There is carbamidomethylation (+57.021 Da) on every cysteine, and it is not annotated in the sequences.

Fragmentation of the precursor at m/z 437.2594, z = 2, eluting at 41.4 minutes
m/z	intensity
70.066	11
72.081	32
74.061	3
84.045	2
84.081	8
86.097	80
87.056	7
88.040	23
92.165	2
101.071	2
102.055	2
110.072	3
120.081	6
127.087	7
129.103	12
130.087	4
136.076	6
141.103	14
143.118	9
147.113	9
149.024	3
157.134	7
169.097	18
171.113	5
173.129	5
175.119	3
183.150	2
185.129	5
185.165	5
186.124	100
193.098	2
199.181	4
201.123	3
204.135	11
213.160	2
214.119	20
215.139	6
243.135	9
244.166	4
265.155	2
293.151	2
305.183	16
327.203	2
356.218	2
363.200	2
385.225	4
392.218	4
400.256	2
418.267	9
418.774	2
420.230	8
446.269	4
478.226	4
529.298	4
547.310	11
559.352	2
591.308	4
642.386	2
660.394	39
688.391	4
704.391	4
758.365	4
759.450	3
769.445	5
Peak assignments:
m/z 147.113: y1 +K
m/z 204.135: y2 +G
m/z 305.183: y3 +T
m/z 418.267: y4 +L
m/z 547.310: y5 +E
m/z 660.394: y6 +L
m/z 214.119: b2 +NV
m/z 327.203: b3 +L
m/z 129.103: y1-H2O
m/z 130.087: y1-NH3
m/z 400.256: y4-H2O
m/z 201.123: y4-NH3^2+
m/z 529.298: y5-H2O
m/z 265.155: y5-H2O^2+
m/z 642.386: y6-H2O
m/z 87.056: a1
m/z 186.124: a2
m/z 185.165: internal VL-CO
m/z 213.160: internal VL
m/z 215.139: internal LT
m/z 243.135: internal LE
m/z 356.218: internal LEL
m/z 72.081: immonium V
m/z 74.061: immonium T
m/z 84.045: immonium E-H2O
m/z 84.081: immonium K-NH3
m/z 86.097: immonium L/I
m/z 102.055: immonium E
Match: NVLELTGK
Certainty: very high
Alternative assignments: nothing close
Mods: none; Molecular formula: C38H68N10O13; Precursor mass error: +8.6 ppm; Explained intensity: 67%; Bond coverage: 6 of 7; Taxon: Mus musculus; Neutral mass: 872.504 Da; Order not shown by the fragments: N1-V2

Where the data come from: Species: Mus musculus. Experimental condition: material: brain tryptic digest; dose: 100 ng peptide injected. Digestion was done with trypsin. Recorded with HCD fragmentation (instrument: Q Exactive).